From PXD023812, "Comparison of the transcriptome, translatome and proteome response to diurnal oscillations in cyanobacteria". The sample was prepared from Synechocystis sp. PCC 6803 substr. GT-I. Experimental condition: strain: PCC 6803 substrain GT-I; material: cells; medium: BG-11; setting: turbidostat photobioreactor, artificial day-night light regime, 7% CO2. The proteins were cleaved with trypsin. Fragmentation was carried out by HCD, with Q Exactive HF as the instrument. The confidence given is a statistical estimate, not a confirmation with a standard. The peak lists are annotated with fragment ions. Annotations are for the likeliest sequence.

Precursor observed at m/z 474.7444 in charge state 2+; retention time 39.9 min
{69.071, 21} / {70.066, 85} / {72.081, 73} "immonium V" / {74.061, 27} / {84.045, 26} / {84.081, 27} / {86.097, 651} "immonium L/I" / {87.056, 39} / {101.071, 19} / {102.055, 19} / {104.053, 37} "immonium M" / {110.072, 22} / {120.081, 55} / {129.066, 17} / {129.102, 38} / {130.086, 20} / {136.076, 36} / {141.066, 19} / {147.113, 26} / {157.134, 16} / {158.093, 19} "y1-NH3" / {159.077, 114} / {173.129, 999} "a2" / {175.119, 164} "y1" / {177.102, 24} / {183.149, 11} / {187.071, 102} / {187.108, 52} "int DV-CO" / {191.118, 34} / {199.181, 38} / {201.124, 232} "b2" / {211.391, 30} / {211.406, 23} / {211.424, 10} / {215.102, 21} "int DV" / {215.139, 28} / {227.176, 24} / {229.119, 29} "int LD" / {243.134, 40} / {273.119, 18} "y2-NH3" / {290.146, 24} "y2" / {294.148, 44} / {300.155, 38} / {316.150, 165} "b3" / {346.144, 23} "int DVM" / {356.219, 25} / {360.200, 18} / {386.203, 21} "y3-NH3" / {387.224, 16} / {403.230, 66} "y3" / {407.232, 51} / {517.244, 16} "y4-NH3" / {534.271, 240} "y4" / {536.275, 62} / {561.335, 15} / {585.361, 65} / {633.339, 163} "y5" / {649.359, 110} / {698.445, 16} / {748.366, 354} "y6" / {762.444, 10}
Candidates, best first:
1) SLDVMLDR	very strong, 99%
Modifications: none | Precursor error: -0.4 ppm | Explained intensity: 70% | Bonds covered: 6 of 7 | From protein: Chaperone protein ClpB 1 (clpB1, P74459) | Organism: Synechocystis sp. | Order not shown by the fragments: S1-L2